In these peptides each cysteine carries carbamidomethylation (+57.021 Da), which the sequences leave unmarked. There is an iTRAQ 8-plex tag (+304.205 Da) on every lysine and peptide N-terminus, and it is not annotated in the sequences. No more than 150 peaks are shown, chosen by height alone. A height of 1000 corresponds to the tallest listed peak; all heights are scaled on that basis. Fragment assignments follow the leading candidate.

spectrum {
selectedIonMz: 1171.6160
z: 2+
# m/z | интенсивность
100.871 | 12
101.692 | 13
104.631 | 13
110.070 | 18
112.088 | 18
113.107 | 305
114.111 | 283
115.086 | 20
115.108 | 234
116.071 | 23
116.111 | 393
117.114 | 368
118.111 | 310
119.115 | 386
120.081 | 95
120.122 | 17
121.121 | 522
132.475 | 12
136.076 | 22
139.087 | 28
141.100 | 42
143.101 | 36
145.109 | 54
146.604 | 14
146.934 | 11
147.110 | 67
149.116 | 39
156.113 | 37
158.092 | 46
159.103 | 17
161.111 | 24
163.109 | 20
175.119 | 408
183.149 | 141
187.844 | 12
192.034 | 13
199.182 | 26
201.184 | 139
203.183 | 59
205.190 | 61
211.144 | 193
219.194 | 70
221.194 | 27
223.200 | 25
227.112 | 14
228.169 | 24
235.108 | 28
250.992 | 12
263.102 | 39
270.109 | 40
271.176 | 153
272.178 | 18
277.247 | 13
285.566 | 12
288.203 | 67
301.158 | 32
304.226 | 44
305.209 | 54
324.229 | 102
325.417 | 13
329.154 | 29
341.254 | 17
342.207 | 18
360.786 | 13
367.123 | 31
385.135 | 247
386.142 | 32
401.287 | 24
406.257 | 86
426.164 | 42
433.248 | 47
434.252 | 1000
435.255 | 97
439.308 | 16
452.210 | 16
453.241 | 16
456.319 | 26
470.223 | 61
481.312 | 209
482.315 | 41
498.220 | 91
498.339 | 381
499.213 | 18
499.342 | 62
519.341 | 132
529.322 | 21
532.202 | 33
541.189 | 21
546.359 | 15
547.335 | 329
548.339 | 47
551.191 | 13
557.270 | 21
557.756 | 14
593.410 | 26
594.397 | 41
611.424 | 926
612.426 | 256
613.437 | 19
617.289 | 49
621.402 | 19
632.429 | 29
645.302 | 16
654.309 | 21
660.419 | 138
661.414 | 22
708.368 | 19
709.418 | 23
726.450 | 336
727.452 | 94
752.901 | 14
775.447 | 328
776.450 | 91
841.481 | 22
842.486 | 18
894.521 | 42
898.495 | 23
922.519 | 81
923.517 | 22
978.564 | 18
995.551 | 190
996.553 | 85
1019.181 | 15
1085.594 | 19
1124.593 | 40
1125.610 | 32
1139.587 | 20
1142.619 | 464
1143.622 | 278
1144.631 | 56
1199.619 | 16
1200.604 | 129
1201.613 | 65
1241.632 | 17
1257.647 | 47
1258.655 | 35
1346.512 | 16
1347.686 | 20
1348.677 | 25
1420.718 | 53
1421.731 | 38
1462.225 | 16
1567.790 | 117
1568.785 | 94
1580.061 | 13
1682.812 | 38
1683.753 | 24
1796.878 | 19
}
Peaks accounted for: 175.119 = y1 +R, 288.203 = y2 +I, 401.287 = y3 +I, 498.339 = y4 +P, 611.424 = y5 +I, 726.450 = y6 +D, 841.481 = y7 +D, 898.495 = y8 +G, 995.551 = y9 +P, 1142.619 = y10 +F, 1257.647 = y11 +D, 1420.718 = y12 +Y, 1567.790 = y13 +F, 1682.812 = y14 +D, 434.252 = b1 +E, 547.335 = b2 +L, 660.419 = b3 +L, 775.447 = b4 +D, 922.519 = b5 +F, 1085.594 = b6 +Y, 1200.604 = b7 +D, 1347.686 = b8 +F, 158.092 = y1-NH3, 271.176 = y2-NH3, 481.312 = y4-NH3, 594.397 = y5-NH3, 709.418 = y6-NH3, 1124.593 = y10-H2O, 1125.610 = y10-NH3, 529.322 = b2-H2O, 406.257 = a1, 519.341 = a2, 632.429 = a3, 894.521 = a5, 183.149 = IP-CO internal, 211.144 = IP internal, 235.108 = DF-CO internal, 263.102 = DF internal, 270.109 = PGD internal, 324.229 = IPI internal, 385.135 = PGDD internal, 426.164 = DFY internal, 498.220 = PGDDI internal, 541.189 = DFYD internal, 112.088 = immonium R-NH3, 136.076 = immonium Y, 113.107 = reporter, 114.111 = reporter, 115.108 = reporter, 116.111 = reporter, 117.114 = reporter, 118.111 = reporter, 119.115 = reporter, 120.122 = reporter, 121.121 = reporter, 272.178 = y2-NH3 13C, 386.142 = PGDD internal 13C, 435.255 = b1 13C, 482.315 = y4-NH3 13C, 499.342 = y4 13C, 548.339 = b2 13C, 612.426 = y5 13C, 727.452 = y6 13C, 776.450 = b4 13C, 842.486 = y7 13C, 923.517 = b5 13C, 996.553 = y9 13C, 1143.622 = y10 13C, 1144.631 = y10 13C2, 1201.613 = b7 13C, 1258.655 = y11 13C, 1421.731 = y12 13C, 1568.785 = y13 13C
Leading candidate: ELLDFYDFPGDDIPIIR
How sure: very high
Other possibilities: none
Precursor error: +1.1 ppm; Share of listed intensity explained: 85%; Protein match: Elongation factor Tu, chloroplastic (TufA, B7GA11); Protein's organism: Phaeodactylum tricornutum; Neutral mass: 2341.217 Da; Residues whose order the peaks leave open: none

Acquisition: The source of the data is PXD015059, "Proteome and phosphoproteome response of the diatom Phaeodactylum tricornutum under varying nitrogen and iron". Organism: Phaeodactylum tricornutum. Sample details: material: cells. Digest: trypsin. Instrument = LTQ Orbitrap Velos.